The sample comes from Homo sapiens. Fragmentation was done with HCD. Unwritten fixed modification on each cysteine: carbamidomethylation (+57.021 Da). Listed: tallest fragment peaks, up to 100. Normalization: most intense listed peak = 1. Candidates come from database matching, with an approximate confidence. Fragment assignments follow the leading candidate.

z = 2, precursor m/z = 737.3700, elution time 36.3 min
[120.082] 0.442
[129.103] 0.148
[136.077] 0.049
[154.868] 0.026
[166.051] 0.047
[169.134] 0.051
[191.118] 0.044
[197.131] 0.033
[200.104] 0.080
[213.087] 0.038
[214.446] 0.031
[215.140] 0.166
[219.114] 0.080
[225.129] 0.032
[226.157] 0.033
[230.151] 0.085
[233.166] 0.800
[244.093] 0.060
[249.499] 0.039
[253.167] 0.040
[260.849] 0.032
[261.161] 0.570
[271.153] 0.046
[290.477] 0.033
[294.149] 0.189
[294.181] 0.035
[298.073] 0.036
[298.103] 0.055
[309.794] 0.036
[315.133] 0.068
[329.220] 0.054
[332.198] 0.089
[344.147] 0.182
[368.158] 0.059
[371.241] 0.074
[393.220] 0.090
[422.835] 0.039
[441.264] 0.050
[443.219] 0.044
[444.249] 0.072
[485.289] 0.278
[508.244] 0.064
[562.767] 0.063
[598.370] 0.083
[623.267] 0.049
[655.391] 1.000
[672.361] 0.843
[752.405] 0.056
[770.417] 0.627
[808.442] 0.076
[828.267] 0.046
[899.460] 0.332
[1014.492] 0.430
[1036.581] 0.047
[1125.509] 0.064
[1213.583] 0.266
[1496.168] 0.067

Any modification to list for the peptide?
Yes, the following: deamidation on N7.

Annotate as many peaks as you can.
y2 at 215.140, y3 at 371.241, y4 at 485.289, y5 at 598.370, y6 at 655.391, y7 at 770.417, y8 at 899.460, y9 at 1014.492, y11 at 1213.583, b2 at 261.161, b3 at 332.198, y2-H2O at 197.131, y10-NH3 at 1125.509, y10-H2O++ at 562.767, a2 at 233.166, int. FA-CO at 191.118, int. AQ at 200.104, int. FA at 219.114, int. QD at 244.093, int. NR at 271.153, int. AQD at 315.133, Imm-F at 120.082

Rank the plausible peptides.
IFAQDEN(+0.98)GINRPV (prob. 99%)

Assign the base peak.
The peak at m/z 655.391 comes from y6, that is, the last 6 residues (GINRPV), charge 1+.

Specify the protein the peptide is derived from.
Centrosomal protein of 76 kDa (CEP76, Q8TAP6), residues 308 to 320.